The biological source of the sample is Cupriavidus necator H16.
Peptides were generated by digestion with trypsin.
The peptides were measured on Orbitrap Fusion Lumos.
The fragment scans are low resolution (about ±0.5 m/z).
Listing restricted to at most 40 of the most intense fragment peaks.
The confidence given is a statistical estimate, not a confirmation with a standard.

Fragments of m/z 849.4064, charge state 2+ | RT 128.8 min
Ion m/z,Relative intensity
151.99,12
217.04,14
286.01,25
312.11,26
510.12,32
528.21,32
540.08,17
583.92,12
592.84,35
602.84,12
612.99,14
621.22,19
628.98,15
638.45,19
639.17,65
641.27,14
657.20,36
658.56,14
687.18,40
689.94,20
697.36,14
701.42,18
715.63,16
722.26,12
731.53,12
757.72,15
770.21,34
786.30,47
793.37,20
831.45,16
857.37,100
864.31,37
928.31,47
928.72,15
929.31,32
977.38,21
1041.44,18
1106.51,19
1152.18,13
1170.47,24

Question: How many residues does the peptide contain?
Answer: 15 residues.

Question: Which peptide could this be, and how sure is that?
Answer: (pyro)-QLSDTELAAVM(ox)TYTR
Confidence in the match: near certain

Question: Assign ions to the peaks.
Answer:
857.37: y7
639.17: b6-H2O
928.31: y8
786.30: y6
687.18: y5
657.20: b6
770.21: b7
510.12: b5-H2O
528.21: b5
312.11: b3
1170.47: y10
1041.44: y9
540.08: y4

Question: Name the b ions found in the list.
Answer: b3, b5, b6 and b7.

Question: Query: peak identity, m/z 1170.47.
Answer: The ion y10 gives the peak at m/z 1170.47; it corresponds to the last 10 residues (ELAAVMTYTR), charge 1+.

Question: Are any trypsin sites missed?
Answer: No site was missed.